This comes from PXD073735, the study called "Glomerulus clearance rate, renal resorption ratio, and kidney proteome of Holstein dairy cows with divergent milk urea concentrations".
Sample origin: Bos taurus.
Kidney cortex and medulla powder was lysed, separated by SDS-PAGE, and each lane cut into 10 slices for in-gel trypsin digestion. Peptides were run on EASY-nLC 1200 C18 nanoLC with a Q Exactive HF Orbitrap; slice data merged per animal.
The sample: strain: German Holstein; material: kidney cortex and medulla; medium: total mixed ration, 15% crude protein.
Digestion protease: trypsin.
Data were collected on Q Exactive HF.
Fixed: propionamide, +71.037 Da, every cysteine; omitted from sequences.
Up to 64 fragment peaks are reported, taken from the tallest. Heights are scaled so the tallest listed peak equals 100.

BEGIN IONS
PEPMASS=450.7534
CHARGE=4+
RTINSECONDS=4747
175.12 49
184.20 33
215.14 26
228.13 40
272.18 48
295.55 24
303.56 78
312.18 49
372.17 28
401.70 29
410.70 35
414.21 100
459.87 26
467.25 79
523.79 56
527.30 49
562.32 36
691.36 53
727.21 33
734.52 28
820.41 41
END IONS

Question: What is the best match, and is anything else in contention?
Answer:
* WINLQVILEELHHR - secure, 99%

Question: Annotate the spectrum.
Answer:
m/z 175.12: y1+
m/z 228.13: internal-IN
m/z 272.18: a2+
m/z 312.18: y2+
m/z 372.17: internal-LEE
m/z 401.70: y6-H2O++
m/z 410.70: y6++
m/z 414.21: b3+
m/z 467.25: y7++
m/z 523.79: y8++
m/z 527.30: b4+
m/z 562.32: y4+
m/z 691.36: y5+

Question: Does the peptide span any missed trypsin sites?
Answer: The peptide contains none.

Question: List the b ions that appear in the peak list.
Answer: b3 and b4.

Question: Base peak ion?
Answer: m/z 414.21, ion b3+, the first 3 residues (WIN), charge 1+.